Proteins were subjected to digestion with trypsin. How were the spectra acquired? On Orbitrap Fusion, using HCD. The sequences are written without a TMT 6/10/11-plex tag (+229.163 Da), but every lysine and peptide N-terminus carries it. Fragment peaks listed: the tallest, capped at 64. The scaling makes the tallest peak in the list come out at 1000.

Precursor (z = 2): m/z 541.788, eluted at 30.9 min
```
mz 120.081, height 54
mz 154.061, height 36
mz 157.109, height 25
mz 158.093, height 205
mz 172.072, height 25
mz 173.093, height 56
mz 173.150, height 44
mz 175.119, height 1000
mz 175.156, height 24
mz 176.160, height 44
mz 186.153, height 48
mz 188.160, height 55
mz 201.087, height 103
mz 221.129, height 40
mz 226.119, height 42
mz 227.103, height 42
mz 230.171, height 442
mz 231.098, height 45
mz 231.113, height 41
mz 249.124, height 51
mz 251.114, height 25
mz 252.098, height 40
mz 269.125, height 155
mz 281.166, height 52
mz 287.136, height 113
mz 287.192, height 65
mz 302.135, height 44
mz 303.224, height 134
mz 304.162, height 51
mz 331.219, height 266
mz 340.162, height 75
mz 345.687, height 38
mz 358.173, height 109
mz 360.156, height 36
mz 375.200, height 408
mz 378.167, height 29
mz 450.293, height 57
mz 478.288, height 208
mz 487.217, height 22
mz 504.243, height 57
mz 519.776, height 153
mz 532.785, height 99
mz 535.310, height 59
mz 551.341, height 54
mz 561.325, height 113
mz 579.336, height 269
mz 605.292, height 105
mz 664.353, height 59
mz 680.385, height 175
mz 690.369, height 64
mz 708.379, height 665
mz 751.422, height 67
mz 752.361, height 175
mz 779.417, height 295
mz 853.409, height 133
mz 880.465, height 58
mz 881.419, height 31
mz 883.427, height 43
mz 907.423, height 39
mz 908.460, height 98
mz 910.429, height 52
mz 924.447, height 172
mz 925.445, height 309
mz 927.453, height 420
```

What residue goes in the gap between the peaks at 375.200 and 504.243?
It works out to 129.043, which fits glutamate (E) (residue mass 129.043).

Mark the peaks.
{"y1 +R": 175.119, "y2 +E": 304.162, "y3 +A": 375.200, "y4 +E": 504.243, "y5 +T": 605.292, "y6 +F": 752.361, "b1 +T": 331.219, "b2 +F": 478.288, "b3 +T": 579.336, "b4 +E": 708.379, "b5 +A": 779.417, "b6 +E": 908.460, "y1-H2O": 157.109, "y1-NH3": 158.093, "y2-NH3": 287.136, "y3-NH3": 358.173, "y4-NH3": 487.217, "b3-H2O": 561.325, "b4-H2O": 690.369, "a1": 303.224, "a2": 450.293, "a3": 551.341, "a4": 680.385, "a5": 751.422, "a6": 880.465, "precursor-H2O++": 532.785, "internal-EA-CO": 173.093, "internal-EA": 201.087, "internal-FT-CO": 221.129, "internal-TE": 231.098, "internal-FT-H2O": 231.113, "internal-FT": 249.124, "internal-TEA": 302.135, "internal-FTE-H2O": 360.156, "internal-FTE": 378.167, "imm. F": 120.081, "whole tag": 230.171}

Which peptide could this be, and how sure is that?
TFTEAER
Assignment confidence: 99%

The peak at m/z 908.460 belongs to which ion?
The peak at m/z 908.460 is b6: the first 6 residues (TFTEAE), charge 1+.